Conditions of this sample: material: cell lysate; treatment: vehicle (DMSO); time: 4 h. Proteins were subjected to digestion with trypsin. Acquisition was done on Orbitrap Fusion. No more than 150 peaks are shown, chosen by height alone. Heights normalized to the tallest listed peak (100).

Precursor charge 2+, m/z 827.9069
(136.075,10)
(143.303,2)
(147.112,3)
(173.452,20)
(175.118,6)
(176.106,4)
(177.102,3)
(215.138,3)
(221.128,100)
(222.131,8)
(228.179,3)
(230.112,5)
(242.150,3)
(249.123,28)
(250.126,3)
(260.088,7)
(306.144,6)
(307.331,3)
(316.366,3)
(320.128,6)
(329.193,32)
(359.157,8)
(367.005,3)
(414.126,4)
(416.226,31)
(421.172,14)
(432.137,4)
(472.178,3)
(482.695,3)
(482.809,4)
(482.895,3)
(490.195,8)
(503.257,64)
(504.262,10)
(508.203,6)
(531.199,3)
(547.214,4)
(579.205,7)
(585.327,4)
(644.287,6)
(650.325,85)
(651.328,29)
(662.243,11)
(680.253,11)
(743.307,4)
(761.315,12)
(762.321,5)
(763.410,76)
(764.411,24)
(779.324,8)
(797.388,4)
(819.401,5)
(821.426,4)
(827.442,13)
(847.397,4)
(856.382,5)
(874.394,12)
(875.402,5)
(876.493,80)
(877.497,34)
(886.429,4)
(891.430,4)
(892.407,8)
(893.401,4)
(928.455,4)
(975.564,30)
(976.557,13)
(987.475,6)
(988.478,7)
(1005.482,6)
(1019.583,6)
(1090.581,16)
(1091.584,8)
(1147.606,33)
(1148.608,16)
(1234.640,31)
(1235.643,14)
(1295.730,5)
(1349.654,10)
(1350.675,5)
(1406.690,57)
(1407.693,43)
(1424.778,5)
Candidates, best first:
1) TFGDSGDVLLFSSPGR 99%
Modified residues: none; Chemical formula: C73H111N19O25; Mass error: -0.4 ppm; Intensity explained: 84%; Bonds covered: 13 of 15
Interpreted peaks:
mz,ion
175.12,y1
329.19,y3
416.23,y4
503.26,y5
650.33,y6
763.41,y7
876.49,y8
975.56,y9
1090.58,y10
1147.61,y11
1234.64,y12
1349.65,y13
1406.69,y14
249.12,b2
306.14,b3
421.17,b4
508.20,b5
680.25,b7
779.32,b8
892.41,b9
1005.48,b10
490.20,b5-H2O
547.21,b6-H2O
662.24,b7-H2O
761.32,b8-H2O
874.39,b9-H2O
987.48,b10-H2O
221.13,a2
819.40,precursor-NH3²⁺
260.09,int GDS
359.16,int SGDV
222.13,a2 M+1
250.13,b2 M+1
504.26,y5 M+1
651.33,y6 M+1
762.32,b8-H2O M+1
764.41,y7 M+1
875.40,b9-H2O M+1
877.50,y8 M+1
988.48,b10-H2O M+1
1091.58,y10 M+1
1148.61,y11 M+1
1235.64,y12 M+1
1407.69,y14 M+1